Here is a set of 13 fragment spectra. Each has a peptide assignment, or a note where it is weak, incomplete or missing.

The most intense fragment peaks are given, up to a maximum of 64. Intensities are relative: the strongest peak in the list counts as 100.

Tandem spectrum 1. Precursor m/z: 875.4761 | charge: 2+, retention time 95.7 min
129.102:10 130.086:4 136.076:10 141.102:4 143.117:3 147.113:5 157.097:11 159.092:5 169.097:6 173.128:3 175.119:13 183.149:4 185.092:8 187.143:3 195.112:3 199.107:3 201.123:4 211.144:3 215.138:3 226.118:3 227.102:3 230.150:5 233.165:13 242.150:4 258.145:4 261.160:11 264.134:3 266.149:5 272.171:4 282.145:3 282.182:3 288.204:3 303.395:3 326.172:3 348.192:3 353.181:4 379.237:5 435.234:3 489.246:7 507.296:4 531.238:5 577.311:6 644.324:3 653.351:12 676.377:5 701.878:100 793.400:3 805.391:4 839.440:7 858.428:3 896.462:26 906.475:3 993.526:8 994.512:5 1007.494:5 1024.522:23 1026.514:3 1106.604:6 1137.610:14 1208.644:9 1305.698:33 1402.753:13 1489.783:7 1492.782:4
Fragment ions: 136.076 imm Y; 141.102 int PA-28; 157.097 int SP-28; 159.092 imm W; 169.097 int PA; 173.128 int LS-28; 175.119 y1; 185.092 int SP; 195.112 int PP; 201.123 int LS; 233.165 a2; 242.150 int LQ; 261.160 b2; 264.134 int SPP-18; 266.149 int PPA; 282.145 int SPP; 282.182 int PAL; 288.204 y2; 348.192 b3; 353.181 int SPPA; 379.237 int PPAL; 489.246 y3-17; 507.296 int PPALQ; 577.311 y4; 653.351 y11^2; 676.377 y5; 701.878 y12^2; 839.440 y6; 896.462 y7; 1007.494 y8-17; 1024.522 y8; 1137.610 y9; 1208.644 y10; 1305.698 y11; 1402.753 y12; 1489.783 y13
Matches: {"FLSPPALQGYVAW[Dioxidation]LR": "90%"}
Theoretical neutral mass: 1748.9250 Da | Backbone bonds with an ion: 12 of 14 | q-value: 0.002 | Neutral mass: 1748.938 Da

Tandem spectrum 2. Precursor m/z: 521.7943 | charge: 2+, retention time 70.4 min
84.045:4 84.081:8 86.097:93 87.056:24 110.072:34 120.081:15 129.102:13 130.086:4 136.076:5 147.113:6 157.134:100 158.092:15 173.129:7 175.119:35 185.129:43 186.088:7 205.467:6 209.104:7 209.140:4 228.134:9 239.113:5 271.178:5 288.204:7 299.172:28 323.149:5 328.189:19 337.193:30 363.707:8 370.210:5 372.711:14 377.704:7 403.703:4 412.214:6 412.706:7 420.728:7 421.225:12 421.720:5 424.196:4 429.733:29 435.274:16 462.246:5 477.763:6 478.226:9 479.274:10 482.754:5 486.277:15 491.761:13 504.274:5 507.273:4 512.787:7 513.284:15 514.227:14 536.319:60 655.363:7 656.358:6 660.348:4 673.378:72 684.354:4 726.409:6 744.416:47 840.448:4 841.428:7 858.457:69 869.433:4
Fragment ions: 86.097 imm L/I; 87.056 imm N; 110.072 imm H; 120.081 imm F; 157.134 a2; 158.092 y1-17; 175.119 y1; 185.129 b2; 186.088 int NA; 209.104 int AH; 228.134 int LN; 239.113 int HT; 271.178 a3; 288.204 y2; 299.172 b3; 323.149 int NAH; 328.189 y5-18^2; 337.193 y5^2; 363.707 y6-18^2; 370.210 b4; 372.711 y6^2; 420.728 y7-18^2; 424.196 int NAHT; 429.733 y7^2; 435.274 y3; 477.763 y8-17^2; 479.274 a5; 486.277 y8^2; 507.273 b5; 512.787 precursor-18^2; 513.284 precursor-17^2; 536.319 y4; 655.363 y5-18; 656.358 y5-17; 673.378 y5; 726.409 y6-18; 744.416 y6; 840.448 y7-18; 841.428 y7-17; 858.457 y7
Matches: {"ALNAHTFLR": "99%"}
Theoretical neutral mass: 1041.5720 Da | Backbone bonds with an ion: 8 of 8 | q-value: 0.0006 | Neutral mass: 1041.574 Da

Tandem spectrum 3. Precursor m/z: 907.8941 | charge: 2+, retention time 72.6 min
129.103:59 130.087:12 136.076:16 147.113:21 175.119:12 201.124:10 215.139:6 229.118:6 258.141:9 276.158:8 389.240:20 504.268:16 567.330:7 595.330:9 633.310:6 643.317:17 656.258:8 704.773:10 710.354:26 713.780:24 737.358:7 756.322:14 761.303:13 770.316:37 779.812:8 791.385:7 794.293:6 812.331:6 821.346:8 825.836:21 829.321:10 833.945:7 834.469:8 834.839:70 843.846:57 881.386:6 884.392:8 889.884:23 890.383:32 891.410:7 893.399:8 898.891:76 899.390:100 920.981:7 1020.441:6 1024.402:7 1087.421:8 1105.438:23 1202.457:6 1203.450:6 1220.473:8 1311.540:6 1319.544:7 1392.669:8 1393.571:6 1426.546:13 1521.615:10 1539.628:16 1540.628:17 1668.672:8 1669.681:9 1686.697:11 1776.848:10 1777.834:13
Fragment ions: 129.103 y1-18; 130.087 y1-17; 136.076 imm Y; 147.113 y1; 201.124 int DL-28; 229.118 int DL; 258.141 y2-18; 276.158 y2; 389.240 y3; 504.268 y4; 567.330 a5; 595.330 b5; 633.310 y5; 656.258 b11^2; 704.773 b12-18^2; 710.354 b6; 713.780 b12^2; 761.303 b13-18^2; 770.316 b13^2; 791.385 y7; 825.836 b14-18^2; 834.839 b14^2; 843.846 y14^2; 898.891 precursor-18^2; 899.390 precursor-17^2; 1024.402 b8; 1087.421 y9-18; 1105.438 y9; 1202.457 y10-18; 1203.450 y10-17; 1220.473 y10; 1311.540 b11; 1319.544 y11; 1426.546 b12; 1521.615 b13-18; 1539.628 b13; 1540.628 b13 M+1; 1668.672 b14; 1669.681 y14-17; 1686.697 y14
Matches: {"KFGYVDFESAEDLEK with a calcium ion in place of two protons (+37.947 Da); the site is not settled": "90%"}
Neutral mass: 1813.774 Da

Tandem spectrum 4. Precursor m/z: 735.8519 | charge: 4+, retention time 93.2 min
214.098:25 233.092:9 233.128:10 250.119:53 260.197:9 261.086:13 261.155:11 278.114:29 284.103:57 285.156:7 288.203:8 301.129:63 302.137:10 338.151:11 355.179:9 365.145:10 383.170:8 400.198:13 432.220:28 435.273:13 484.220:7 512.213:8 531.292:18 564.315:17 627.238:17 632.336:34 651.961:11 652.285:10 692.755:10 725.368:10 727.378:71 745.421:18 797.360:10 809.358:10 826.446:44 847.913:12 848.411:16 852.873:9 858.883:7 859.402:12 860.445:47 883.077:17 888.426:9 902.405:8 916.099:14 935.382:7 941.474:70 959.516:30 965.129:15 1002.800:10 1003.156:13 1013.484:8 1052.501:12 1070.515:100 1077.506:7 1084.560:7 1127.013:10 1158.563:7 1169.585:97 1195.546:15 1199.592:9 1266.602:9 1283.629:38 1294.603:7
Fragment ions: 250.119 a2; 261.086 b2-17; 261.155 y2; 278.114 b2; 365.145 b3; 432.220 y4; 531.292 y5; 632.336 y6; 745.421 y7; 860.445 y8; 888.426 y23^3; 959.516 y9; 1158.563 y20^2
Matches: {"NYSPYYNTIDDLKDQIVDLTVGNNK with a potassium ion in place of a proton (+37.956 Da); the site is not settled": "40%", "other": "60%"}
Neutral mass: 2939.378 Da

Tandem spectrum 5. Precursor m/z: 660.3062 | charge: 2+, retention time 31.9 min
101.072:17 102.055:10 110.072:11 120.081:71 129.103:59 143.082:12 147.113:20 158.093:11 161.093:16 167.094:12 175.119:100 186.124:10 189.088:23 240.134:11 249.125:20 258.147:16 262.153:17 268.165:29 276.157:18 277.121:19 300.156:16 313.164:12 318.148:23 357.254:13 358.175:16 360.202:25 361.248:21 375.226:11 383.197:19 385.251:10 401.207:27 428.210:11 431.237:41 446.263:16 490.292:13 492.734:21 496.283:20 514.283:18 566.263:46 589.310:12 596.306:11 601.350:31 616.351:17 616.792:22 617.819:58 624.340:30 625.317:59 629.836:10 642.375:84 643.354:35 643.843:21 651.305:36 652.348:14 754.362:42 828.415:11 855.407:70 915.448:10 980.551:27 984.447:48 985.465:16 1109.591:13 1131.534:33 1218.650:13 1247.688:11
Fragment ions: 101.072 imm Q; 102.055 imm E; 110.072 imm H; 120.081 imm F; 158.093 y1-17; 161.093 a2; 175.119 y1; 189.088 b2; 249.125 int TF; 277.121 int FE; 313.164 y5^2; 318.148 b3-18; 360.202 y3; 428.210 y7^2; 431.237 y4; 492.734 y8^2; 566.263 y9^2; 616.792 y10^2; 625.317 y5; 651.305 precursor-18^2; 754.362 y6; 855.407 y7; 984.447 y8; 1131.534 y9
Matches: {"STFETEH[Carbamidomethyl]AGQR": "75%", "other": "25%"}
Neutral mass: 1318.598 Da

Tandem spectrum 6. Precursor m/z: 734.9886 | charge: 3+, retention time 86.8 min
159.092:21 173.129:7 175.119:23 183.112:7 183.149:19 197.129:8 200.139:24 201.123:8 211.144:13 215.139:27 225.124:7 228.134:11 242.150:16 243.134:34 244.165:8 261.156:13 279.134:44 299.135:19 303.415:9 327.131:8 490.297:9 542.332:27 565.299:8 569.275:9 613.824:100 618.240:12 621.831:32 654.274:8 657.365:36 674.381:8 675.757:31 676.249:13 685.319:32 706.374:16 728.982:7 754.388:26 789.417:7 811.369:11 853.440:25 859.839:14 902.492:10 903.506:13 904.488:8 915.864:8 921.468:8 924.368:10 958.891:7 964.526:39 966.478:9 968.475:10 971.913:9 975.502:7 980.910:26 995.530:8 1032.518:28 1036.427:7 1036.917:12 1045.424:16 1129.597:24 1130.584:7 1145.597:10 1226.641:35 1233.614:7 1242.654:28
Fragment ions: 175.119 y1; 215.139 a2; 225.124 b2-18; 243.134 b2; 490.297 y4; 654.274 y16^3; 706.374 y6; 728.982 precursor-18^3; 853.440 y7; 859.839 y14^2; 915.864 y15-17^2; 924.368 y15^2; 968.475 y8; 971.913 y16-18^2; 980.910 y16^2; 1036.427 y17-18^2; 1036.917 y17-17^2; 1045.424 y17^2
Matches: {"IEIESFYEGEDFSETLTR with a potassium ion in place of a proton (+37.956 Da); the site is not settled": "90%"}
Neutral mass: 2201.944 Da

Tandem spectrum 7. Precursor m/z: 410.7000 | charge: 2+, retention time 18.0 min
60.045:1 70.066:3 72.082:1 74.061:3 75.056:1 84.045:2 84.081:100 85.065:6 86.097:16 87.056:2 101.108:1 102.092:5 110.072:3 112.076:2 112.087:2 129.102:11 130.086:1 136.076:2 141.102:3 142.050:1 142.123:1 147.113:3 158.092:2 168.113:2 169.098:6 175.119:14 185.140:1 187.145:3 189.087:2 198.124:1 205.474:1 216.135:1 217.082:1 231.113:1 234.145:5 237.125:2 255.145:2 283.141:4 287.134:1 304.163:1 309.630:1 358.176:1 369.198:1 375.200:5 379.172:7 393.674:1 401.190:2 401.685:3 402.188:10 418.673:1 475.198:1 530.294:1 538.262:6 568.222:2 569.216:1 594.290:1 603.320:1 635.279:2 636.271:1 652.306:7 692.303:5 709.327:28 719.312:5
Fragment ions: none made
Matches: not identified
Neutral mass: 819.385 Da

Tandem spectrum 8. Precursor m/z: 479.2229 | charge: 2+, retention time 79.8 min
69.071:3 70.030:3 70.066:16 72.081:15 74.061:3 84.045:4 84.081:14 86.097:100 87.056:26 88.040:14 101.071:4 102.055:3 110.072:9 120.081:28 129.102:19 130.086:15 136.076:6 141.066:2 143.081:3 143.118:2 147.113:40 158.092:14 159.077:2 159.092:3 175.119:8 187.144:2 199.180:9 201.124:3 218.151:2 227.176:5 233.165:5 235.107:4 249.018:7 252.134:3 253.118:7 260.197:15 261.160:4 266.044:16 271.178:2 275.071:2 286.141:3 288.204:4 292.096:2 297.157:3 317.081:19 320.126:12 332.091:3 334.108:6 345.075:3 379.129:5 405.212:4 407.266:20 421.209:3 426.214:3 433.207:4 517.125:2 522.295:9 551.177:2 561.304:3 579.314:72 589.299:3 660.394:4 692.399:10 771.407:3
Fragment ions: 84.081 imm K-17; 86.097 imm L/I; 87.056 a1; 88.040 imm D; 120.081 imm F; 129.102 y1-18; 130.086 y1-17; 147.113 y1; 233.165 int FL-28; 249.018 b2-17; 260.197 y2; 261.160 int FL; 266.044 b2; 286.141 int IGD; 320.126 int GDF; 379.129 b3; 407.266 y3; 433.207 int IGDF; 522.295 y4; 551.177 b5; 561.304 y5-18; 579.314 y5; 692.399 y6
Matches: {"NC[Trioxidation]IGDFLK": "90%"}
Theoretical neutral mass: 956.4273 Da | Backbone bonds with an ion: 6 of 7 | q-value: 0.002 | Neutral mass: 956.431 Da

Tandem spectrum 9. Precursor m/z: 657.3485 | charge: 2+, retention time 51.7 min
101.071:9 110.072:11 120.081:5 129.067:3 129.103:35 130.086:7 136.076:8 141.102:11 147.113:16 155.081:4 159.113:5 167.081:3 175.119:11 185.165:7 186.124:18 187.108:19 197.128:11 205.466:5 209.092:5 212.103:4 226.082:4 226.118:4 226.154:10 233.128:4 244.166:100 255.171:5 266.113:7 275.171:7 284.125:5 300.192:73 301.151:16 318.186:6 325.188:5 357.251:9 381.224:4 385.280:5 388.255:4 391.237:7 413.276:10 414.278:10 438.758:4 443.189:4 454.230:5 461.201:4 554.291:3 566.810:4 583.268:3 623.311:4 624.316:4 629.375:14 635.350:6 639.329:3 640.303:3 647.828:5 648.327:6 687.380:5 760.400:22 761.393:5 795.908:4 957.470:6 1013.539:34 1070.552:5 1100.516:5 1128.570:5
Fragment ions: 120.081 imm F; 129.103 y1-18; 130.086 y1-17; 147.113 y1; 284.125 b2-17; 301.151 b2; 391.237 y3; 554.291 b5; 760.400 y7; 1013.539 y10; 1128.570 y11
Matches: {"K[Carbamidomethyl]DPGVPNSAPFK": "20%", "[Carbamidomethyl]-KDPGVPNSAPFK": "15%", "[Carbamidomethyl]-KDPGVPNSAFPK": "5%", "other": "60%"}
Neutral mass: 1312.682 Da

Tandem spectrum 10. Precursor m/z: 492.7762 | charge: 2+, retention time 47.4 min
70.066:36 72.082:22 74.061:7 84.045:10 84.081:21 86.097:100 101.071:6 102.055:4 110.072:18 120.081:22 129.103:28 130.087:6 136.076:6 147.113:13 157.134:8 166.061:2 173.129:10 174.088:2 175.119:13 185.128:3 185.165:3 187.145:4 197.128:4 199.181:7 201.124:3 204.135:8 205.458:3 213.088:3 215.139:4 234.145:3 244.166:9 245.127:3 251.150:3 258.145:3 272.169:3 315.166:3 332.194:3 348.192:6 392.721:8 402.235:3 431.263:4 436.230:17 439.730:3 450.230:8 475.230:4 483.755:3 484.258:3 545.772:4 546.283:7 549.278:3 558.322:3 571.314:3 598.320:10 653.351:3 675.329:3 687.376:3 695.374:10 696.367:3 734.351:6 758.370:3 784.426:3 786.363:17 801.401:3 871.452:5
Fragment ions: 72.082 imm V; 84.045 imm E-18; 84.081 imm K-17; 86.097 imm L/I; 101.071 imm Q; 102.055 imm E; 129.103 y1-18; 130.087 y1-17; 147.113 y1; 199.181 a2; 204.135 y2; 315.166 y3-17; 332.194 y3; 431.263 y4; 436.230 y8^2; 484.258 precursor-17^2; 546.283 y5; 653.351 b6; 675.329 y6; 758.370 y7; 871.452 y8
Matches: {"LIT[Dehydrated]EDVQGK": "85%", "other": "15%"}
Theoretical neutral mass: 983.5288 Da | Backbone bonds with an ion: 8 of 8 | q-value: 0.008 | Neutral mass: 983.538 Da

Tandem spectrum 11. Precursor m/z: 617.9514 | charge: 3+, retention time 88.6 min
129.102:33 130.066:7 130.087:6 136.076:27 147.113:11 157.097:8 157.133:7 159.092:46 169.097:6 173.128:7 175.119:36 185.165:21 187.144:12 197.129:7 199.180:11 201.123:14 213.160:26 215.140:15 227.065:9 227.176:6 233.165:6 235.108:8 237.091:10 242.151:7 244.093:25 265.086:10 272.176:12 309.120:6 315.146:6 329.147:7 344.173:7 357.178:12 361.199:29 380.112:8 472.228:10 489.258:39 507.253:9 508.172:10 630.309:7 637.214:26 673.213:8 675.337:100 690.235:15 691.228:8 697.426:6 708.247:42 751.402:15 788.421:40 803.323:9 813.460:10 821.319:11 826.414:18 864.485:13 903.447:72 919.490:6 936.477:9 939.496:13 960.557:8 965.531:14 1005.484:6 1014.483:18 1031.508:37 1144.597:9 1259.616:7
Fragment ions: 159.092 imm W; 175.119 y1; 237.091 a2; 242.151 int IQ; 244.093 int DQ; 265.086 b2; 315.146 int WQ; 329.147 int QEA; 344.173 y2-17; 357.178 int IQD; 361.199 y2; 380.112 b3; 472.228 y3-17; 489.258 y3; 507.253 y7-18^2; 508.172 b4; 637.214 b5; 675.337 y4; 690.235 b6-18; 691.228 b6-17; 708.247 b6; 788.421 y5; 803.323 b7-18; 903.447 y6; 1014.483 y7-17; 1031.508 y7; 1144.597 y8
Matches: {"M[Dioxidation]TDQEAIQDLWQWR": "90%"}
Theoretical neutral mass: 1850.8257 Da | Backbone bonds with an ion: 12 of 13 | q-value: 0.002 | Neutral mass: 1850.832 Da

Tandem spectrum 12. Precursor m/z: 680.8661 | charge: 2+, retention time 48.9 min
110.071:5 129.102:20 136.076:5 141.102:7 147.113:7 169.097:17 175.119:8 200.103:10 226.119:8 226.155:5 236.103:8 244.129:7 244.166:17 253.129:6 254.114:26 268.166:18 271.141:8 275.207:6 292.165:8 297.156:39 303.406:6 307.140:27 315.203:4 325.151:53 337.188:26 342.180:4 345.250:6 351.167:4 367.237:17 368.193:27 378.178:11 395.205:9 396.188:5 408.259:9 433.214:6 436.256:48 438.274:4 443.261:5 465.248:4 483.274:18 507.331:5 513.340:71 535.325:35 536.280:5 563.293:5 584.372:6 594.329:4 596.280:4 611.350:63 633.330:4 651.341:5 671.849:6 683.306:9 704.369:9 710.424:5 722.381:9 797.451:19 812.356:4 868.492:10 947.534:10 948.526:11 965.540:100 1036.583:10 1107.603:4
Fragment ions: none made
Matches: no confident match
Neutral mass: 1359.718 Da

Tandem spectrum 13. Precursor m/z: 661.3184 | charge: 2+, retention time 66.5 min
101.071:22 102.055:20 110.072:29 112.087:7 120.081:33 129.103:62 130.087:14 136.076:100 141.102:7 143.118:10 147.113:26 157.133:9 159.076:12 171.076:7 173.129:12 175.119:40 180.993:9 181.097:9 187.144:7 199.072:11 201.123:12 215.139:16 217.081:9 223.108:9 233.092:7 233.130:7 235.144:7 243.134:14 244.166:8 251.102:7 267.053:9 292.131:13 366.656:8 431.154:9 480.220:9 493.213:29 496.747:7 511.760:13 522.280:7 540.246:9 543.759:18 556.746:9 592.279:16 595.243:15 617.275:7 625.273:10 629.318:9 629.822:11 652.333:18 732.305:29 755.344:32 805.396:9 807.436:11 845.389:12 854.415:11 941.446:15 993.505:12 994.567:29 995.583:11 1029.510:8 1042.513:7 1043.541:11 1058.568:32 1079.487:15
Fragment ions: 102.055 imm E; 110.072 imm H; 112.087 imm R-17; 120.081 imm F; 175.119 y1; 215.139 a2; 243.134 b2; 366.656 y5^2; 480.220 y3; 540.246 y8^2; 595.243 y4; 732.305 y5; 845.389 y6; 1079.487 y8
Matches: {"LESFLHDSW[Dioxidation]R": "90%"}
Theoretical neutral mass: 1320.6099 Da | Backbone bonds with an ion: 6 of 9 | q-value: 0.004 | Neutral mass: 1320.622 Da

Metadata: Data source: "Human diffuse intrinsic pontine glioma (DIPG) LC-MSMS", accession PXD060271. The sample under study is from Homo sapiens. The peptides come from proteins digested with trypsin. Which instrument and fragmentation? Q Exactive HF and HCD.